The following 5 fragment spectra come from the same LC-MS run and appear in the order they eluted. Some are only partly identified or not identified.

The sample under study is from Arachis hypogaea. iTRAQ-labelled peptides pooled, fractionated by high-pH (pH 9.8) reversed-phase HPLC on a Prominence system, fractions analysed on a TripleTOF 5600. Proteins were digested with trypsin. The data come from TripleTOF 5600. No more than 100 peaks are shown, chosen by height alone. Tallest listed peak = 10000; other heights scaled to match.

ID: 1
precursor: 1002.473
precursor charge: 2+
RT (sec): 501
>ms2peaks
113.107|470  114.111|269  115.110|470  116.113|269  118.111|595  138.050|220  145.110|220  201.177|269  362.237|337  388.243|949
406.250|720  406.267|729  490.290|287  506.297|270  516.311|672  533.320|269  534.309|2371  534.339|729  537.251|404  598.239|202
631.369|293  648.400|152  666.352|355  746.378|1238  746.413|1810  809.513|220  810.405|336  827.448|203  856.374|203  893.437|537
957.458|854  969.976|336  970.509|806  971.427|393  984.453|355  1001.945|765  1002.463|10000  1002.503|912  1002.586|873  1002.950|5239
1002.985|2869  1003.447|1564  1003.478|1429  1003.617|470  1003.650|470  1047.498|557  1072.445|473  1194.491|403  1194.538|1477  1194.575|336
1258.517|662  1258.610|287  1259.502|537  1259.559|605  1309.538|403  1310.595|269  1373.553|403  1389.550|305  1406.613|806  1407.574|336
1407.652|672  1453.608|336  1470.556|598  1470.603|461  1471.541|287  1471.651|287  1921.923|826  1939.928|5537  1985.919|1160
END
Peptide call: [iTRAQ8plex]-TQPN[Deamidated]GEDM[Oxidation]GSLYSAGR (prob. 85%)
Modifications: an iTRAQ 8-plex tag on the N-terminus, deamidation on N4 and oxidation on M8
Elemental formula: C75[13C]7H130N23[15N]O32S
Monoisotopic mass: 2002.9209 Da
What each peak is: 666.35 is y6, 810.41 is y8, 957.46 is y9, 1072.45 is y10, 1258.52 is y12, 1373.55 is y13, 1470.60 is y14, 406.27 is b1, 534.31 is b2, 631.37 is b3, 746.41 is b4, 1047.50 is b7, 1194.54 is b8, 893.44 is y9-CH4SO, 1406.61 is y14-CH4SO, 1453.61 is y14-NH3, 516.31 is b2-H2O, 1002.46 is p++, 113.11 is reporter ion, 114.11 is reporter ion, 115.11 is reporter ion, 116.11 is reporter ion, 118.11 is reporter ion

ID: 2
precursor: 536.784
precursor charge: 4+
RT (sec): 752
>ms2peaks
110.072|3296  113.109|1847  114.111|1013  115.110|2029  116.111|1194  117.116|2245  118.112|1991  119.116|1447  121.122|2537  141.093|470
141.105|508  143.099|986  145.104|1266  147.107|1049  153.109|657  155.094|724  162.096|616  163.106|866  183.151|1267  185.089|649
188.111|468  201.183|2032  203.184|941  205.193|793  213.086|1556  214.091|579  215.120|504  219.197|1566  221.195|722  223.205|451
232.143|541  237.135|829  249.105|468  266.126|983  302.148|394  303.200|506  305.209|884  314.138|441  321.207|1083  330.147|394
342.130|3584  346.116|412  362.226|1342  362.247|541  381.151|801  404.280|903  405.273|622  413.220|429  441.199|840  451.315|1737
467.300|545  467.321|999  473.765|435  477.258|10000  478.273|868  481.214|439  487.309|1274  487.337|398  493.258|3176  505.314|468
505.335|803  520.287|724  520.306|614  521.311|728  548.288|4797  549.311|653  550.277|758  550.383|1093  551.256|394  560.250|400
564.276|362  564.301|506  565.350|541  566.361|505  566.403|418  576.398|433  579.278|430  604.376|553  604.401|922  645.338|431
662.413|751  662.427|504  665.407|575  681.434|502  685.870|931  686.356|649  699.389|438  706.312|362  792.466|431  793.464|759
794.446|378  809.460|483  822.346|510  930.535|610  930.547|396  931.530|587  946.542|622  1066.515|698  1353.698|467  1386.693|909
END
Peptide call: [iTRAQ8plex]-GDAPLPDEVH[Oxidation]QDVK[iTRAQ8plex] (prob. 60%) or [iTRAQ8plex]-GDAPLP[Oxidation]DEVHQDVK[iTRAQ8plex] (prob. 5%)
What each peak is, assuming the first: 451.32 is y1, 550.38 is y2, 665.41 is y3, 793.46 is y4, 473.77 is y5++, 645.34 is y8++, 1386.69 is y9, 362.23 is b1, 477.26 is b2, 548.29 is b3, 520.31 is a3, 110.07 is imm(H), 305.21 is intact tag, 113.11 is reporter ion, 114.11 is reporter ion, 115.11 is reporter ion, 116.11 is reporter ion, 117.12 is reporter ion, 118.11 is reporter ion, 119.12 is reporter ion, 121.12 is reporter ion

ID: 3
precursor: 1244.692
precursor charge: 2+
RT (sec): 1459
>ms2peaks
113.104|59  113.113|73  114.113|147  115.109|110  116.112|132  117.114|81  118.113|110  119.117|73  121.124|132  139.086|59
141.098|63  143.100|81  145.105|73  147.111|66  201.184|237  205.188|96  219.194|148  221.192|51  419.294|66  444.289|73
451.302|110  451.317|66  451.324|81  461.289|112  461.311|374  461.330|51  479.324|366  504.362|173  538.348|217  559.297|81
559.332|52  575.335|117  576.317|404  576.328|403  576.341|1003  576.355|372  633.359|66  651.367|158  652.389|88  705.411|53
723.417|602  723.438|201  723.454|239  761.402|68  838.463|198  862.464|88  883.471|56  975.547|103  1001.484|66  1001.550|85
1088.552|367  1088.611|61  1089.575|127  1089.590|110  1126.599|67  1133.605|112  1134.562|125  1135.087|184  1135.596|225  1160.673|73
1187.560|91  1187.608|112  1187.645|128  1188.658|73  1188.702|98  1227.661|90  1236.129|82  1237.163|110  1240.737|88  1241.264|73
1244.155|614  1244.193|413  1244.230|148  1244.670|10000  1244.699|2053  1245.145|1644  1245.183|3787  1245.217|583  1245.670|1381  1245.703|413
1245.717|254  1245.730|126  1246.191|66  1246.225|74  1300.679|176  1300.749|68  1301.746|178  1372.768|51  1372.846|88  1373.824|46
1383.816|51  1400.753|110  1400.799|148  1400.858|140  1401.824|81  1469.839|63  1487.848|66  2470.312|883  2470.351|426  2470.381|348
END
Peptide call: [iTRAQ8plex]-RN[Deamidated]GQTLNVLVSYDANSK[iTRAQ8plex] (prob. 90%)
Modifications: an iTRAQ 8-plex tag on the N-terminus, deamidation on N2 and an iTRAQ 8-plex tag on K17
Elemental formula: C93[13C]14H178N30[15N]2O35
Monoisotopic mass: 2487.3543 Da
What each peak is: 451.32 is y1, 538.35 is y2, 652.39 is y3, 723.44 is y4, 838.46 is y5, 1088.55 is y7, 1187.61 is y8, 1300.68 is y9, 461.31 is b1, 576.34 is b2, 633.36 is b3, 862.46 is b5, 975.55 is b6, 1089.59 is b7, 1301.75 is b9, 651.37 is b9++, 1400.80 is b10, 1487.85 is b11, 883.47 is b13++, 705.41 is y4-H2O, 1469.84 is b11-H2O, 113.10 is reporter ion, 113.11 is reporter ion, 114.11 is reporter ion, 115.11 is reporter ion, 116.11 is reporter ion, 117.11 is reporter ion, 118.11 is reporter ion, 119.12 is reporter ion

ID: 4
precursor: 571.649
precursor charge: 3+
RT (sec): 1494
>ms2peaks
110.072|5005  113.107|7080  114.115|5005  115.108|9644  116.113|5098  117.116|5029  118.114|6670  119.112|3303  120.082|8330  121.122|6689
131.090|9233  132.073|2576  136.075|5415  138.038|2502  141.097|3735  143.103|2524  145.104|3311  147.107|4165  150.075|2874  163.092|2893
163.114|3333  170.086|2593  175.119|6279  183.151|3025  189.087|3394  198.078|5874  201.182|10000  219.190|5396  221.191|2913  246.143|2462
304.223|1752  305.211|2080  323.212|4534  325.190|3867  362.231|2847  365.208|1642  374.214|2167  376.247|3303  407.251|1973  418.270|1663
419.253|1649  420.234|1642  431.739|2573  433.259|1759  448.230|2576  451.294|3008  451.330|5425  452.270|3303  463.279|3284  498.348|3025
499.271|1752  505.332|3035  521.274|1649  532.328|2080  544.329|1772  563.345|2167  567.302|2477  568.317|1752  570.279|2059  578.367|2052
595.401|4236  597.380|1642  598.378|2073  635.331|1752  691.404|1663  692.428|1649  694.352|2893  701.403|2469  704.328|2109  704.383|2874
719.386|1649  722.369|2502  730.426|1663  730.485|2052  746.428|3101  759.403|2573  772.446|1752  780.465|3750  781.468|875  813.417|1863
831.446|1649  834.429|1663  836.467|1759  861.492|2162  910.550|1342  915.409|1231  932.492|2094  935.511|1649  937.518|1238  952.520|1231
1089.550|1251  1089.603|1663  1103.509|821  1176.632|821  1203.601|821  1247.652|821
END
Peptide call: [iTRAQ8plex]-GTDGSPLNAPPLIR isolated at M+1 (prob. 75%)
What each peak is: 175.12 is y1, 498.35 is y4, 595.40 is y5, 780.47 is y7, 362.23 is b1, 463.28 is b2, 635.33 is b4, 722.37 is b5, 932.49 is b7, 578.37 is y5-NH3, 305.21 is intact tag, 113.11 is reporter ion, 114.12 is reporter ion, 115.11 is reporter ion, 116.11 is reporter ion, 117.12 is reporter ion, 118.11 is reporter ion, 119.11 is reporter ion, 121.12 is reporter ion, 781.47 is y7 iso1

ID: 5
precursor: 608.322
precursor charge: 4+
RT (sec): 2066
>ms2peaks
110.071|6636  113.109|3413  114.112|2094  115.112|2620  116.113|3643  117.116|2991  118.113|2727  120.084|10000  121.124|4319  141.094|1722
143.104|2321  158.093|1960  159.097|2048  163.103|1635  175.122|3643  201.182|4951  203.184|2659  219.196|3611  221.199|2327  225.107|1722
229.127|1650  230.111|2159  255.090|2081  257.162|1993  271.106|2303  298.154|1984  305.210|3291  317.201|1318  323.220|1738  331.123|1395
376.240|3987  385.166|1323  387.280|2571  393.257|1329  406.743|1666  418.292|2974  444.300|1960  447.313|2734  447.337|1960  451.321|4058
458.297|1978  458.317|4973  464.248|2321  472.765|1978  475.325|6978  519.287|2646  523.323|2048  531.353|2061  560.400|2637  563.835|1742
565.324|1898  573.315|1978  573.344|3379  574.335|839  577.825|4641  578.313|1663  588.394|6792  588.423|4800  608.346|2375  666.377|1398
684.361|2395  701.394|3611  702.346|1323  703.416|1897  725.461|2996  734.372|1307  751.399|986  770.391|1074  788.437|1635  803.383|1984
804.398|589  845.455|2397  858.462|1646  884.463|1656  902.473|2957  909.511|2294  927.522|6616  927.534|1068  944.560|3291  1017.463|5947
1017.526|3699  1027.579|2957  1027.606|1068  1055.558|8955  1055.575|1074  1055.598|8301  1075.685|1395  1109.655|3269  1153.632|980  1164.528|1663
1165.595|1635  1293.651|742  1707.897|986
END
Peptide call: [iTRAQ8plex]-GLLHSDQVLFNGGSQDALVR (prob. 90%)
Modifications: an iTRAQ 8-plex tag on the N-terminus
Elemental formula: C99[13C]7H172N31[15N]O33
Monoisotopic mass: 2429.2970 Da
What each peak is: 175.12 is y1, 387.28 is y3, 458.32 is y4, 573.34 is y5, 701.39 is y6, 788.44 is y7, 845.46 is y8, 902.47 is y9, 475.33 is b2, 588.39 is b3, 725.46 is b4, 406.74 is b5++, 927.52 is b6, 1055.58 is b7, 577.83 is b8++, 158.09 is y1-NH3, 257.16 is y2-NH3, 684.36 is y6-NH3, 884.46 is y9-H2O, 909.51 is b6-H2O, 519.29 is b7-H2O++, 560.40 is a3, 331.12 is internal SDQ, 110.07 is imm(H), 113.11 is reporter ion, 114.11 is reporter ion, 115.11 is reporter ion, 116.11 is reporter ion, 117.12 is reporter ion, 118.11 is reporter ion